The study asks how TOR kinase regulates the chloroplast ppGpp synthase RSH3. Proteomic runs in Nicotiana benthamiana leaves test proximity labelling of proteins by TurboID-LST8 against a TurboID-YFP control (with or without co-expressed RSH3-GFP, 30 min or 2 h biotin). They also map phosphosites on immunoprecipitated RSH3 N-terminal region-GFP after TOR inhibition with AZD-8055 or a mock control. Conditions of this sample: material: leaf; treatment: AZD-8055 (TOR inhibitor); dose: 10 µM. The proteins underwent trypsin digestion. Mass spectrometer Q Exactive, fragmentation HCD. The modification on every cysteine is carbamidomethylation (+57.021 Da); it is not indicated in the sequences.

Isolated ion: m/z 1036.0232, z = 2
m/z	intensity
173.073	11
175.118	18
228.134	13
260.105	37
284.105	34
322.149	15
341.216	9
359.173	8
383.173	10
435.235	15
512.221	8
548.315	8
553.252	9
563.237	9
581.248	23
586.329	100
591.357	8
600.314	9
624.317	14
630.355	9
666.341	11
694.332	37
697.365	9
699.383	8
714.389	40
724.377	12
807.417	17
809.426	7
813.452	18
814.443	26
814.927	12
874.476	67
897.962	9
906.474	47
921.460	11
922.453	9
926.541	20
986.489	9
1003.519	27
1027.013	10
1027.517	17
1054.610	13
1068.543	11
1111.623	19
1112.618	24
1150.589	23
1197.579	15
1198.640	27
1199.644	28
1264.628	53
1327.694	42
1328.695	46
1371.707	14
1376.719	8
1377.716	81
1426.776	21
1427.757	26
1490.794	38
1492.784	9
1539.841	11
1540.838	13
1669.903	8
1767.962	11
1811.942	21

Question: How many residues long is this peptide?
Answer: Residues: 18.

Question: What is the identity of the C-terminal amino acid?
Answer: Arginine (R).

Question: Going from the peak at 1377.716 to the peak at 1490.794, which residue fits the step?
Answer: Observed 113.078, residue mass 113.084, matched to leucine or isoleucine (L/I).

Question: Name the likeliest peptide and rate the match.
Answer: VCPSHILNFQ[+0.9840]PGEAFVVR (0.99)

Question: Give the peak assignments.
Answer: 175.118 y1 | 228.134 internal-LN | 260.105 b2 | 322.149 internal-PSH | 341.216 internal-ILN | 435.235 internal-PSHI | 548.315 internal-PSHIL | 553.252 a5 | 563.237 b5-18 | 581.248 b5 | 591.357 y5 | 666.341 a6 | 694.332 b6 | 807.417 b7 | 874.476 y8 | 897.962 y16-17(2+) | 906.474 y16(2+) | 921.460 b8 | 986.489 y17(2+) | 1003.519 y9 | 1027.013 parent-18(2+) | 1027.517 parent-17(2+) | 1150.589 y10 | 1197.579 b10 | 1264.628 y11 | 1377.716 y12 | 1490.794 y13 | 1811.942 y16

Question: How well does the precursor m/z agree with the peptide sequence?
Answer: m/z (calc) = 1036.0251; error = -1.9 ppm.